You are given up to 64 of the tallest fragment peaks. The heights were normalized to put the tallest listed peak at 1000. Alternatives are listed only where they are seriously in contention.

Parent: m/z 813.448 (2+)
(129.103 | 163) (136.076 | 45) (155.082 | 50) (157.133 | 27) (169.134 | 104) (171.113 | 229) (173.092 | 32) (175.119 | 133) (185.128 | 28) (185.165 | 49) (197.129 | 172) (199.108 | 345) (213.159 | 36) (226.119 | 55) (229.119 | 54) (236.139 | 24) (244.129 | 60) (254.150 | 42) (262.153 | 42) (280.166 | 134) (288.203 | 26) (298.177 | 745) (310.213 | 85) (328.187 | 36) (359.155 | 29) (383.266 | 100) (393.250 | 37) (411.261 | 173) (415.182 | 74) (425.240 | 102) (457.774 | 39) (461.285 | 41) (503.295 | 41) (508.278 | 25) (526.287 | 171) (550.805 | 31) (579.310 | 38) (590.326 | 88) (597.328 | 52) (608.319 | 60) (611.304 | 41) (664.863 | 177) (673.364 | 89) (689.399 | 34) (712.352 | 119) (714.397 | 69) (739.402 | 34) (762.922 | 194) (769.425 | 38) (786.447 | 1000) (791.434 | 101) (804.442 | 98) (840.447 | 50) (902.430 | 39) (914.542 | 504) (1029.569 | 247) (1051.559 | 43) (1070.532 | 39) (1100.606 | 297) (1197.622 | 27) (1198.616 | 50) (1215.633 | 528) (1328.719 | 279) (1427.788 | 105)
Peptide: TPVIDADKPVSSQLR, 0.99
Formula: C70H120N20O24
Backbone bonds with an ion: 13 of 14
From protein: Cytoplasmic dynein 1 heavy chain 1 (DYNC1H1, Q14204)
Residues: 122-136
Protein's organism: Homo sapiens
Observed mass: 1624.881 Da
Peak identities: y1 175.119, y2 288.203, y4 503.295, y5 590.326, y6 689.399, y7 786.447, y8 914.542, y8^2+ 457.774, y9 1029.569, y10 1100.606, y10^2+ 550.805, y11 1215.633, y11^2+ 608.319, y12 1328.719, y12^2+ 664.863, y13 1427.788, y13^2+ 714.397, y14^2+ 762.922, b2 199.108, b3 298.177, b4 411.261, b5 526.287, b6 597.328, b7 712.352, b8 840.447, y7-NH3 769.425, y11-H2O 1197.622, y11-NH3 1198.616, b3-H2O 280.166, b4-H2O 393.250, b5-H2O 508.278, b6-H2O 579.310, a2 171.113, a4 383.266, precursor-H2O^2+ 804.442, int(PV-CO) 169.134, int(VI-CO) 185.165, int(PV) 197.129, int(VI) 213.159, int(ID) 229.119, int(DK) 244.129, int(PVI) 310.213, int(VID) 328.187, int(IDAD) 415.182, int(PVID) 425.240, int(PVIDAD) 611.304

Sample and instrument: Sample source (organism): Homo sapiens. Sample details: strain: Panc-1; material: pancreatic ductal adenocarcinoma cells; treatment: pull-down with bait Flag-PAI-1; extract: anti-Flag immunoprecipitate. The digesting enzyme was trypsin. Acquired on Q Exactive Plus with HCD.